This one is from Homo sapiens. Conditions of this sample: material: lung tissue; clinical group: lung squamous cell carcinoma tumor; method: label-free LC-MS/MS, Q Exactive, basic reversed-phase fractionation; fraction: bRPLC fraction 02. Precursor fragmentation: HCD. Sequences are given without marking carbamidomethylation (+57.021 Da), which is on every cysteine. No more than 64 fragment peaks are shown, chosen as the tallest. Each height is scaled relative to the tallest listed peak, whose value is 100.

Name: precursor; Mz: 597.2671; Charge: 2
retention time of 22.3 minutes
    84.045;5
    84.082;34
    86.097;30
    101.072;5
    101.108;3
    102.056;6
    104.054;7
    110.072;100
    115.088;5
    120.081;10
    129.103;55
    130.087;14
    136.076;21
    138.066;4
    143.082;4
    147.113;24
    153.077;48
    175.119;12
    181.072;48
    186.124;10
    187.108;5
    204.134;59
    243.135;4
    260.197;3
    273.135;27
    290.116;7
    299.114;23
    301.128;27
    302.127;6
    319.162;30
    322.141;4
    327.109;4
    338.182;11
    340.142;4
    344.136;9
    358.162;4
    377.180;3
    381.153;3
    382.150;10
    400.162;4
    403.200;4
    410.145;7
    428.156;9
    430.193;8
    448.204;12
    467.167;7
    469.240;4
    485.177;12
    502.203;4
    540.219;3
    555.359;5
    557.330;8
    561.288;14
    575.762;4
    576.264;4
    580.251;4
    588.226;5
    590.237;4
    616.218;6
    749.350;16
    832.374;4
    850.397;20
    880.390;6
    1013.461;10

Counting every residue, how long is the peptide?
Residue count: 10.

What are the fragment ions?
y1 +K at 147.113 | y2 +G at 204.134 | y3 +D at 319.162 | y4 +E at 448.204 | y5 +L at 561.288 | y7 +GM at 749.350 | y8 +T at 850.397 | y9 +Y at 1013.461 | b1 +[+43.0058]-H at 181.072 | b2 +Y at 344.136 | b4 +TG at 502.203 | y1-H2O at 129.103 | y1-NH3 at 130.087 | y2-H2O at 186.124 | y2-NH3 at 187.108 | y4-H2O at 430.193 | a1 at 153.077 | internal LE at 243.135 | internal TGM at 290.116 | internal YTG at 322.141 | internal LED at 358.162 | internal TGML at 403.200 | Imm-E-H2O at 84.045 | Imm-K-NH3 at 84.082 | Imm-L/I at 86.097 | Imm-K at 101.108 | Imm-E at 102.056 | Imm-M at 104.054 | Imm-H at 110.072 | Imm-Y at 136.076

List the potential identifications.
[+43.0058]-HYTGMLEDGK - 99%